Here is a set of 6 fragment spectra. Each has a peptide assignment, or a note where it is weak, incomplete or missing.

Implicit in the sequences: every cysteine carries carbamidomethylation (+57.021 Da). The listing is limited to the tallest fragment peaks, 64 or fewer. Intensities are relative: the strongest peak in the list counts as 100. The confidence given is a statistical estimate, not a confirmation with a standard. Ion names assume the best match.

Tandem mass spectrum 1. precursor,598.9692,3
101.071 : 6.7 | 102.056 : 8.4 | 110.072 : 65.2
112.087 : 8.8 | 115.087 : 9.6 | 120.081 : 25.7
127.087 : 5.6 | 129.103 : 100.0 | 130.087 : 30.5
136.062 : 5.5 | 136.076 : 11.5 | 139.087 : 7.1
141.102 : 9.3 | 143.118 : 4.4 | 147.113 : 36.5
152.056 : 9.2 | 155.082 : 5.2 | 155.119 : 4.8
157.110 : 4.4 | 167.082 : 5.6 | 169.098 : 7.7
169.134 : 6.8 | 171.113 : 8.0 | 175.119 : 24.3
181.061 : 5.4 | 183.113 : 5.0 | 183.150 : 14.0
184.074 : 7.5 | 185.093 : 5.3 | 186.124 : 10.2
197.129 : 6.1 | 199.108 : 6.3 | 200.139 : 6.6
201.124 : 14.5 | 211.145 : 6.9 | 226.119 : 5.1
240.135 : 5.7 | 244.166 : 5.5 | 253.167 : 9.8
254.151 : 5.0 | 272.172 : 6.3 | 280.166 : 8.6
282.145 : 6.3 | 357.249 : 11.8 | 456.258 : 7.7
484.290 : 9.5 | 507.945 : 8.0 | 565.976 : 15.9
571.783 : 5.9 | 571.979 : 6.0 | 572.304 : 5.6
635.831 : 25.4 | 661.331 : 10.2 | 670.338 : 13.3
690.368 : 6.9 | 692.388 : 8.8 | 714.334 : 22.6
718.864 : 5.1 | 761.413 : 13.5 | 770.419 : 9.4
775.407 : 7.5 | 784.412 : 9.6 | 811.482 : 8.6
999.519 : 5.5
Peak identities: 175.119 is y(1) +R, 157.110 is y(1)-H2O, 139.087 is b(2)-H2O, 129.103 is a(2), 200.139 is a(3), 112.087 is R-NH3 immonium, 120.081 is F immonium
Leading candidate: GVAINFVTADDVRMMR
ID confidence: tentative

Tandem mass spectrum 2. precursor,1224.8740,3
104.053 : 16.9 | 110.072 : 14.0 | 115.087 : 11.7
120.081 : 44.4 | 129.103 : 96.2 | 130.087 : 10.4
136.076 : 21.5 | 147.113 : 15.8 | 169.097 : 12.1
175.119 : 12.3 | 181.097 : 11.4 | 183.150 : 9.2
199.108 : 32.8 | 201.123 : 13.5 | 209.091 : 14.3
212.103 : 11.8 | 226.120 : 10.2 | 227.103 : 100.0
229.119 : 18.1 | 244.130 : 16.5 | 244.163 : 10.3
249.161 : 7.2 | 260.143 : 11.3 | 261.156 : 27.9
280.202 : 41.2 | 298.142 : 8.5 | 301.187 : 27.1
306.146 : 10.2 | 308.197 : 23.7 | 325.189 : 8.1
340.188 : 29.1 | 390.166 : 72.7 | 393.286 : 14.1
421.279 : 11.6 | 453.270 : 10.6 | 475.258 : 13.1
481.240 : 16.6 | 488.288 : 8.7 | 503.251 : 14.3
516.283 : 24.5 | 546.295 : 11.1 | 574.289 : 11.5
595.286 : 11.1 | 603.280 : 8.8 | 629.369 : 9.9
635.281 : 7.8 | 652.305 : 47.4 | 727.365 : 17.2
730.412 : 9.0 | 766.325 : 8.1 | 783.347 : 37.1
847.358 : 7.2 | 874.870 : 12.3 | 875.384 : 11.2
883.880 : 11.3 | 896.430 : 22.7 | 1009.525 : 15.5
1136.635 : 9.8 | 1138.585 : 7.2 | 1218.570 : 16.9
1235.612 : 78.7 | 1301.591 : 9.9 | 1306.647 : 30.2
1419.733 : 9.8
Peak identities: 147.113 is y(1) +K, 261.156 is y(2) +N, 481.240 is y(4) +GY, 595.286 is y(5) +N, 298.142 is y(5)(2+), 652.305 is y(6) +G, 783.347 is y(7) +M, 896.430 is y(8) +L, 1235.612 is y(11) +PEL, 1306.647 is y(12) +A, 1419.733 is y(13) +L, 229.119 is b(2) +LD, 603.280 is b(5) +MKD, 847.358 is b(7) +ED, 129.103 is y(1)-H2O, 130.087 is y(1)-NH3, 244.130 is y(2)-NH3, 635.281 is y(6)-NH3, 766.325 is y(7)-NH3, 1301.591 is b(11)-H2O, 883.880 is b(15)-H3PO4(2+), 201.123 is a(2), 169.097 is int(AP), 199.108 is int(PE-CO), 209.091 is int(PE-H2O), 227.103 is int(PE), 260.143 is int(MK), 340.188 is int(PEL), 390.166 is int(PEY), 453.270 is int(PELL), 503.251 is int(PEYL), 574.289 is int(PEYLA), 104.053 is M immonium, 120.081 is F immonium, 136.076 is Y immonium
Leading candidate: LDMKDEDRTNTFCGT[Phospho]PEYLAPELLMGNGYNK
ID confidence: fair
Lower-ranked matches: LDMKDEDRTNT[Phospho]FCGTPEYLAPELLMGNGYNK [speculative]; LDMKDEDRT[Phospho]NTFCGTPEYLAPELLMGNGYNK [speculative]

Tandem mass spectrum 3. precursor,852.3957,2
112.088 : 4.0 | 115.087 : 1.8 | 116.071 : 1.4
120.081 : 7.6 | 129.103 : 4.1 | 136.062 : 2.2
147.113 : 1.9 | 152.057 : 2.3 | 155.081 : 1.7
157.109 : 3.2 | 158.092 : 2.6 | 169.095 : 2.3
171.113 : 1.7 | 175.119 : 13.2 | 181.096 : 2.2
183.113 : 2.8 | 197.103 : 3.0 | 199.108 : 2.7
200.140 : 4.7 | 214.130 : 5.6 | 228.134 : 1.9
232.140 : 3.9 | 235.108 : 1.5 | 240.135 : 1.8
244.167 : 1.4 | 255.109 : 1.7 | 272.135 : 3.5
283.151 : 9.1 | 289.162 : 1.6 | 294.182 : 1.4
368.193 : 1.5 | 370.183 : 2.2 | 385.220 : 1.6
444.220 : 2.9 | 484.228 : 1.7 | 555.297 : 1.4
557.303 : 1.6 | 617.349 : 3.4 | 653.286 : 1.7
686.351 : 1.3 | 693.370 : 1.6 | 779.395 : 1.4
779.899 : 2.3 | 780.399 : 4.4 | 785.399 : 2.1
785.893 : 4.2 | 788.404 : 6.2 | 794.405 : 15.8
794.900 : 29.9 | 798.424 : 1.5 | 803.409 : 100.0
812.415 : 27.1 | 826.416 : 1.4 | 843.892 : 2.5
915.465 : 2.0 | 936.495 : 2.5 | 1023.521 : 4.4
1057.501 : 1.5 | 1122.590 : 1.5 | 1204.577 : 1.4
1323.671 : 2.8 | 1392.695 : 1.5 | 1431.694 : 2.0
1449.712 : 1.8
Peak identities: 175.119 is y(1) +R, 289.162 is y(2) +N, 693.370 is y(6), 780.399 is y(7) +S, 936.495 is y(9) +GV, 1023.521 is y(10) +S, 1122.590 is y(11) +V, 1323.671 is y(13) +SN, 214.130 is b(2) +RG, 157.109 is y(1)-H2O, 158.092 is y(1)-NH3, 272.135 is y(2)-NH3, 385.220 is y(3)-NH3, 1392.695 is y(14)-H3PO4, 1449.712 is y(15)-H3PO4, 197.103 is b(2)-NH3, 283.151 is b(3)-H3PO4, 370.183 is b(4)-H3PO4, 484.228 is b(5)-H3PO4, 826.416 is b(9)-H3PO4, 1057.501 is b(12)-H3PO4, 1204.577 is b(13)-H3PO4, 1431.694 is b(15)-H3PO4, 803.409 is p-H3PO4(2+), 200.140 is int(LN-CO), 228.134 is int(LN), 112.088 is R-NH3 immonium, 120.081 is F immonium
Leading candidate: RGS[Phospho]SNVSGVSSGFLNR
ID confidence: good

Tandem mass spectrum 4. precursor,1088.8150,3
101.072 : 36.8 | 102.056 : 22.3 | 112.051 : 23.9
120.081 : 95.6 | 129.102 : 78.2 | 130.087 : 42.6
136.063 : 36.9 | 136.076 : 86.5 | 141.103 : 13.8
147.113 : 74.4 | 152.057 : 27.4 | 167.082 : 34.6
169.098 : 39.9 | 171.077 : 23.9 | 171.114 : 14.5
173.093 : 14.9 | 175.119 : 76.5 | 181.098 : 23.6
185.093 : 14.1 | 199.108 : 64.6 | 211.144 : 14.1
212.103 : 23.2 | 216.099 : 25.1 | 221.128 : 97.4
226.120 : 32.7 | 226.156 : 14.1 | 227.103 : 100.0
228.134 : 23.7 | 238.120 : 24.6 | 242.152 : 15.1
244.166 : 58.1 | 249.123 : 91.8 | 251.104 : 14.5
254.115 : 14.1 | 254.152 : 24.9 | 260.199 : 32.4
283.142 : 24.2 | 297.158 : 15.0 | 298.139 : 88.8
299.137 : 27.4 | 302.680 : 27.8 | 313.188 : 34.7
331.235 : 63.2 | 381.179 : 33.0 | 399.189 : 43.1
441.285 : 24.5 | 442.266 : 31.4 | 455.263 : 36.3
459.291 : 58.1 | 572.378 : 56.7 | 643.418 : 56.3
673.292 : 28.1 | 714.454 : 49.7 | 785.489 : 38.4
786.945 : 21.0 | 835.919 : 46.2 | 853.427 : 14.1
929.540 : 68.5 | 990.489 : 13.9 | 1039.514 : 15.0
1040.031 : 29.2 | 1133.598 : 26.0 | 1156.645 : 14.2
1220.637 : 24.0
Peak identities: 147.113 is y(1) +K, 260.199 is y(2) +L, 331.235 is y(3) +A, 459.291 is y(4) +Q, 572.378 is y(5) +L, 643.418 is y(6) +A, 714.454 is y(7) +A, 785.489 is y(8) +A, 929.540 is y(10) +GS, 1133.598 is y(12) +GM[Oxidation], 1220.637 is y(13) +S, 853.427 is y(18)(2+), 249.123 is b(2) +TF, 673.292 is b(6), 129.102 is y(1)-H2O, 130.087 is y(1)-NH3, 441.285 is y(4)-H2O, 442.266 is y(4)-NH3, 221.128 is a(2), 167.082 is int(PS-H2O), 171.114 is int(TP-CO), 173.093 is int(AT), 181.098 is int(TP-H2O), 185.093 is int(PS), 199.108 is int(TP), 216.099 is int(GSA), 227.103 is int(PE), 242.152 is int(LQ), 251.104 is int(YS), 298.139 is int(PEA), 313.188 is int(ALQ), 399.189 is int(TPEA), 101.072 is Q immonium, 102.056 is E immonium, 120.081 is F immonium, 136.076 is Y immonium
Leading candidate: TFYSSSAFS[Phospho]PSSETPEATSSGM[Oxidation]GSAAALQALK
ID confidence: tentative
Lower-ranked matches: TFYSSSAFSPSSET[Phospho]PEATSSGM[Oxidation]GSAAALQALK [speculative]; TFYSS[Phospho]SAFSPSSETPEATSSGM[Oxidation]GSAAALQALK [speculative]; TFYSSS[Phospho]AFSPSSETPEATSSGM[Oxidation]GSAAALQALK [speculative]

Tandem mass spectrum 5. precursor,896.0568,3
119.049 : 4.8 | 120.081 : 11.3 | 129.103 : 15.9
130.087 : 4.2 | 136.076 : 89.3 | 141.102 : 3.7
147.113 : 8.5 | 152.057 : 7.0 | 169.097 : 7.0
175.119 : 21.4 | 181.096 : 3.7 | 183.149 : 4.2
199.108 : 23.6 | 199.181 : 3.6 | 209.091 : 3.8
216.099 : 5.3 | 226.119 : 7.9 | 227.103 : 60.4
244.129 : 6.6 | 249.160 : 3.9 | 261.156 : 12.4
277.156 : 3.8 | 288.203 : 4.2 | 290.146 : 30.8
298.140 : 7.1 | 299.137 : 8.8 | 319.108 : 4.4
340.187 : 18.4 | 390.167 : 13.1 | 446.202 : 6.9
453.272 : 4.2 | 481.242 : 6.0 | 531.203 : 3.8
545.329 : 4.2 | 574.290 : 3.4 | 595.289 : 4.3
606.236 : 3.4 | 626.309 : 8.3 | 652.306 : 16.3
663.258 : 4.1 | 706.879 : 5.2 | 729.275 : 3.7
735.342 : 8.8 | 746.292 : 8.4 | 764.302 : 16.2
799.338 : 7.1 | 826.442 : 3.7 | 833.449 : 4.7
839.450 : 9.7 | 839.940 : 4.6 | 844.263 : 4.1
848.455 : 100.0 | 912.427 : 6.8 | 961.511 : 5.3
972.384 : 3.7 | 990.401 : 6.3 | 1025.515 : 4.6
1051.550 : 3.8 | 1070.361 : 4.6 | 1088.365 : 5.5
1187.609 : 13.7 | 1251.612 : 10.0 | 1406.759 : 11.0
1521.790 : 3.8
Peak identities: 147.113 is y(1) +K, 261.156 is y(2) +N, 481.242 is y(4) +GY, 595.289 is y(5) +N, 298.140 is y(5)(2+), 652.306 is y(6) +G, 799.338 is y(7) +M[Oxidation], 912.427 is y(8) +L, 1025.515 is y(9) +L, 1251.612 is y(11) +PE, 626.309 is y(11)(2+), 216.099 is b(2) +TN, 1088.365 is b(9), 129.103 is y(1)-H2O, 130.087 is y(1)-NH3, 244.129 is y(2)-NH3, 735.342 is y(7)-CH4SO, 961.511 is y(9)-CH4SO, 1187.609 is y(11)-CH4SO, 299.137 is b(3)-H3PO4, 446.202 is b(4)-H3PO4, 606.236 is b(5)-H3PO4, 663.258 is b(6)-H3PO4, 764.302 is b(7)-H3PO4, 844.263 is b(7)-H2O, 990.401 is b(9)-H3PO4, 1070.361 is b(9)-H2O, 319.108 is int(CGT), 340.187 is int(PEL), 390.167 is int(PEY), 453.272 is int(PELL), 574.290 is int(PEYLA), 120.081 is F immonium, 136.076 is Y immonium
Leading candidate: TNT[Phospho]FCGTPEYLAPELLM[Oxidation]GNGYNK
ID confidence: fair
Lower-ranked matches: TNTFCGT[Phospho]PEYLAPELLM[Oxidation]GNGYNK [speculative]; T[Phospho]NTFCGTPEYLAPELLM[Oxidation]GNGYNK [speculative]

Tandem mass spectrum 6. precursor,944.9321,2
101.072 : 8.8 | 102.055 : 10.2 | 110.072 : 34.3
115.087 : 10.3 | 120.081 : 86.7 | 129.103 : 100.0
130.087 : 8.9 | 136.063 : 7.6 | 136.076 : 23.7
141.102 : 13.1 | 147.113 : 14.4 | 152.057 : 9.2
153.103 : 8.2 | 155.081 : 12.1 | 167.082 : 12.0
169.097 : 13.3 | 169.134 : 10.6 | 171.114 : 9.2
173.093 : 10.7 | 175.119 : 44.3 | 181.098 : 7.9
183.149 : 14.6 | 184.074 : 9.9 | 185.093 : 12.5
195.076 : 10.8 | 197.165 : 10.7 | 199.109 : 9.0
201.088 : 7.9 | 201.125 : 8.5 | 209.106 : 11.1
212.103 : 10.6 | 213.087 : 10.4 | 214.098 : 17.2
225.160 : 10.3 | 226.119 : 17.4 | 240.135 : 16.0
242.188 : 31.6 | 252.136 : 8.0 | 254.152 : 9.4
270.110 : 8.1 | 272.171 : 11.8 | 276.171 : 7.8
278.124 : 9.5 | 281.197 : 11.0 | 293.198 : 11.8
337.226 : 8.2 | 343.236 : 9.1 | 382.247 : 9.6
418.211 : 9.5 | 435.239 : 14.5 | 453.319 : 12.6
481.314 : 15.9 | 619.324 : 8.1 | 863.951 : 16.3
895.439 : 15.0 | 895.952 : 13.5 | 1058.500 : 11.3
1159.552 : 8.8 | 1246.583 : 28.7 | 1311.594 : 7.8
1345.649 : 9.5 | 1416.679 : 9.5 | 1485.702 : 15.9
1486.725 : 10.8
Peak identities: 175.119 is y(1) +R, 435.239 is y(3) +PY, 242.188 is b(2) +KI, 418.211 is y(3)-NH3, 619.324 is y(5)-CH4SO, 1058.500 is y(8)-CH4SO, 1345.649 is y(11)-CH4SO, 1416.679 is y(12)-CH4SO, 225.160 is b(2)-NH3, 382.247 is b(4)-H3PO4, 481.314 is b(5)-H3PO4, 895.952 is p-H3PO4(2+), 102.055 is E immonium, 120.081 is F immonium, 136.076 is Y immonium
Leading candidate: KIS[Phospho]AVSTYFETM[Oxidation]PYR
ID confidence: speculative
Lower-ranked matches: KISAVS[Phospho]TYFETM[Oxidation]PYR [speculative]; KISAVST[Phospho]YFETM[Oxidation]PYR [speculative]; KISAVSTY[Phospho]FETM[Oxidation]PYR [speculative]

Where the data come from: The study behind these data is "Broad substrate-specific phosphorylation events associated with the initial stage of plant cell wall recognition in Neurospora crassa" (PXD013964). The specimen is from Neurospora crassa. The digest was prepared with trypsin. Run on Q Exactive.